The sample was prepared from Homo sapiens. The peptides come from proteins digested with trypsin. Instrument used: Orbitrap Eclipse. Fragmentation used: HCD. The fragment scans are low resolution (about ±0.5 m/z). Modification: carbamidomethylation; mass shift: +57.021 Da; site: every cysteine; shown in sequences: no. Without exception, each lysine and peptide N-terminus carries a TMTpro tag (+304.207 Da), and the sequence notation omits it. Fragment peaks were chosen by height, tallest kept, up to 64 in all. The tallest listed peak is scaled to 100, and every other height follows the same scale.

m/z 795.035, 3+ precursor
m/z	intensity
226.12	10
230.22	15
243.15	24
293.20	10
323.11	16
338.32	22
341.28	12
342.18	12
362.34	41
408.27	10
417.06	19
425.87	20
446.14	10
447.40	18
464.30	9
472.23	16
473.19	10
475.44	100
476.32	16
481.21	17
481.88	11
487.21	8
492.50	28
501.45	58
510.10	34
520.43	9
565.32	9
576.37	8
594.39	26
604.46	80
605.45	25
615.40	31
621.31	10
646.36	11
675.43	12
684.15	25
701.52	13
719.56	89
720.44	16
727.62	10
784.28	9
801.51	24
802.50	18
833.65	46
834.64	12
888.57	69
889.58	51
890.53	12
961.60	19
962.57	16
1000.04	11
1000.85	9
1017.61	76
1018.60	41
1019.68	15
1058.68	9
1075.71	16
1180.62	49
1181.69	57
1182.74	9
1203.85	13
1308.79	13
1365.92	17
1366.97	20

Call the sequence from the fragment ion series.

Precursor: m/z 795.035; charge: 3+; neutral mass: 2382.083 Da.

y series from the C-terminal end, starting value H2O + H+ (19.018):
y2 338.32: +319.30 = possibly R + Y (order not shown)
y3 501.45: +163.13 = Y
y4 615.40: +113.95 = N
y5 801.51: +186.11 = W
y6 888.57: +87.06 = S
y7 1017.61: +129.04 = E
y8 1180.62: +163.01 = Y
y9 1308.79: +128.17 = Q
Last y ion to whole peptide (MH+): 1074.30 = an unassigned stretch

b series, reading in from the N-terminus, initial value a proton (1.007):
b1 362.34: +361.33 = G with the terminal +304.21
b2 475.44: +113.10 = L/I
b3 604.46: +129.02 = E
b4 719.56: +115.10 = D
b5 833.65: +114.09 = N
b6 961.60: +127.95 = Q
b? 1075.71: +114.11 = maybe N, or G + G
b? 1203.85: +128.14 = Q

What the steps support is GLEDNQ(114.11 Da)QYESWNY(319.30 Da); they leave the rest open. Each L may be isoleucine.

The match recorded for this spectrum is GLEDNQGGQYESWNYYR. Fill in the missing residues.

114.11 = GG (calculated 114.043)
319.30 = YR (calculated 319.164)
The whole peptide comes to 2382.084 Da, against 2382.083 measured.

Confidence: 0.99
Assignments: 338.32: y2, 362.34: b1, 447.40: a2, 475.44: b2, 476.32: b2 isotope, 501.45: y3, 604.46: b3, 605.45: b3 isotope, 615.40: y4, 684.15: b10++, 701.52: b4-H2O, 719.56: b4, 720.44: b4 isotope, 801.51: y5, 833.65: b5, 834.64: b5 isotope, 888.57: y6, 961.60: b6, 1017.61: y7, 1058.68: b8-NH3, 1075.71: b8, 1180.62: y8, 1203.85: b9, 1308.79: y9